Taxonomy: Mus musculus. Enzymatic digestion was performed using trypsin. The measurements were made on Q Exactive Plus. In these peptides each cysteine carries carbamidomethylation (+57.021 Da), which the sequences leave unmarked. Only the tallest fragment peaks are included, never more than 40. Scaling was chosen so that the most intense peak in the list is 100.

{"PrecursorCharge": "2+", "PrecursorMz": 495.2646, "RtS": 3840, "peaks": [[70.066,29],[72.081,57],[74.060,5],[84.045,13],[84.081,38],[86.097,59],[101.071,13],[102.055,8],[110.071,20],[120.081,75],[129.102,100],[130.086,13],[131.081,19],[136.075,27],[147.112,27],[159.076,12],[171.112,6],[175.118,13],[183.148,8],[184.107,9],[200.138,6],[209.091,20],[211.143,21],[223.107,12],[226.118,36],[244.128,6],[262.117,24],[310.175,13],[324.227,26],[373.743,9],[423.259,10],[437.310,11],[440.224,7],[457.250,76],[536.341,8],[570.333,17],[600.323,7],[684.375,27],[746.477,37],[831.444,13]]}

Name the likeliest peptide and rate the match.
SAFNLPQGR
Assignment confidence: strong, 90%

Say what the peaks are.
457.250 y4 | 120.081 F immonium | 86.097 L/I immonium | 70.066 P immonium | 684.375 y6 | 131.081 a2 | 570.333 y5 | 175.118 y1 | 84.045 Q-NH3 immonium | 101.071 Q immonium | 831.444 y7 | 159.076 b2 | 440.224 y4-NH3

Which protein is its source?
Ephexin-1 (Ngef, Q8CHT1), residues 100 to 108.

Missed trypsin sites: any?
Count: 0.